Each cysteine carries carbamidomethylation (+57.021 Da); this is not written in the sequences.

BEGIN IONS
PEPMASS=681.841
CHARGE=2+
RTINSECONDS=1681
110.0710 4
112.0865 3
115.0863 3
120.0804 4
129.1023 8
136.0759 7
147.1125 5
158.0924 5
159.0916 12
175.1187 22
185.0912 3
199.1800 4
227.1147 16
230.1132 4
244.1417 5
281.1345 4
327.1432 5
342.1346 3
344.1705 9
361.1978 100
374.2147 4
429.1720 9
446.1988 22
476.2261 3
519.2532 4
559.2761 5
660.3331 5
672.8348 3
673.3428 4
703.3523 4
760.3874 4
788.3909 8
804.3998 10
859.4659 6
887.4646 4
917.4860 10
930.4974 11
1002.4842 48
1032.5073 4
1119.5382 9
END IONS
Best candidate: SRSDITQVDWR, very high
Modifications: none
Monoisotopic mass: 1361.6688 Da
Share of listed intensity explained: 82%
Cleavages seen: 9 of 10
Observed mass: 1361.667 Da
Interpreted peaks:
175.1187  y1+
361.1978  y2+
476.2261  y3+
703.3523  y5+
804.3998  y6+
917.4860  y7+
1032.5073  y8+
1119.5382  y9+
244.1417  b2+
446.1988  b4+
559.2761  b5+
660.3331  b6+
788.3909  b7+
887.4646  b8+
1002.4842  b9+
158.0924  y1-NH3+
344.1705  y2-NH3+
227.1147  b2-NH3+
429.1720  b4-NH3+
859.4659  a8+
672.8348  parent-H2O++
230.1132  internal TQ
112.0865  imm R-NH3
159.0916  imm W
673.3428  parent-H2O++ isotope

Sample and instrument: Sample conditions: run type: standard. The method of fragmentation was HCD. These are synthetic peptides, not a digest.